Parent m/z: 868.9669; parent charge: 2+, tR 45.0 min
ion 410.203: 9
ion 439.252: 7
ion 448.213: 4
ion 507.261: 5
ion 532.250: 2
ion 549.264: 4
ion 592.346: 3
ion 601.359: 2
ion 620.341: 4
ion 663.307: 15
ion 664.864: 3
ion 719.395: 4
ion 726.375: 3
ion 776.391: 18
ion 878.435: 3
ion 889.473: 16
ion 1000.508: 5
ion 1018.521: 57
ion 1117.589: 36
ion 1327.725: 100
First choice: (pyro)-QAVQPLVEILNTGSER
Probability correct: 99%
Molecular formula: C75H125N21O26
Theoretical neutral mass: 1735.9105 Da
Bonds covered: 9 of 15
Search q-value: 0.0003
Order taken from the database: Q1-Q4, G13-R16
Peak assignments: b4+ 410.20, int. PLVE 439.25, y4+ 448.21, b5+ 507.26, y5+ 549.26, a6+ 592.35, b6+ 620.34, y6+ 663.31, y7+ 776.39, y8+ 889.47, y9-H2O+ 1000.51, y9+ 1018.52, y10+ 1117.59, y12+ 1327.73

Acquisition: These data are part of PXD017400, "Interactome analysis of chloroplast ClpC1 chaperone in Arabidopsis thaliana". organism=Arabidopsis thaliana. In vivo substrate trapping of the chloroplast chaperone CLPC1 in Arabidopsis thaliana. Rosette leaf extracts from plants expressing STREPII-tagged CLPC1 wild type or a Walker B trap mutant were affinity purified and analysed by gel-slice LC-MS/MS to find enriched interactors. Sample details: material: rosette leaf, StrepTactin affinity eluate. The enzyme used for digestion was trypsin. MS/MS acquired on Q Exactive.